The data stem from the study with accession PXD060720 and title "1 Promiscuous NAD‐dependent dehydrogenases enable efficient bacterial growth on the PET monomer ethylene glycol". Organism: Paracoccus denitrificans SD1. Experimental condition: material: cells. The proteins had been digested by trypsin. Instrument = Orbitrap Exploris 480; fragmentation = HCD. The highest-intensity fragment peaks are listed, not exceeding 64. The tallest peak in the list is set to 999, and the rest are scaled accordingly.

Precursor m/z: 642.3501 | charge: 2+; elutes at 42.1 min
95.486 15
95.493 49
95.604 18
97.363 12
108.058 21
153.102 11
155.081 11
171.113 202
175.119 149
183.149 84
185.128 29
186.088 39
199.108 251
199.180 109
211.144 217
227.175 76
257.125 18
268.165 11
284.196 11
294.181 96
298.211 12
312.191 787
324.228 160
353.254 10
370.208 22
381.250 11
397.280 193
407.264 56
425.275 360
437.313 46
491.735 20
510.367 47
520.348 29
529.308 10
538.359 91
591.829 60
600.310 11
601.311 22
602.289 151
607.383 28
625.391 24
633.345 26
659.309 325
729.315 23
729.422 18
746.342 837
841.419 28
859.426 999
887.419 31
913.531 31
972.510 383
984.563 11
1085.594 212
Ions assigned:
175.119 y1
602.289 y5
659.309 y6
746.342 y7
859.426 y8
972.510 y9
1085.594 y10
591.829 y11++
199.108 b2
312.191 b3
425.275 b4
538.359 b5
625.391 b6
729.315 y7-NH3
841.419 y8-H2O
294.181 b3-H2O
407.264 b4-H2O
520.348 b5-H2O
607.383 b6-H2O
171.113 a2
284.196 a3
510.367 a5
633.345 parent-H2O++
155.081 int GP
183.149 int PL-CO
199.180 int LI-CO
211.144 int PL
227.175 int LI
324.228 int PLI
437.313 int PLII
Assignment: TPLIISGPSQDR (confidence 99%)
Modified residues: none | Monoisotopic mass: 1282.6881 Da | Precursor error: -1.9 ppm | Explained intensity: 90% | Bonds covered: 8 of 11 | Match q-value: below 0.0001 | Species: Paracoccus denitrificans | Precursor neutral mass: 1282.686 Da | Stretches of unproven order: P8-D11
Apparently also in the isolation window: LALVDDQPGVTR, 2+, precursor 642.35. Ions: b2 185.128, b3 298.211, b4 397.280, y5 529.308, y8 887.419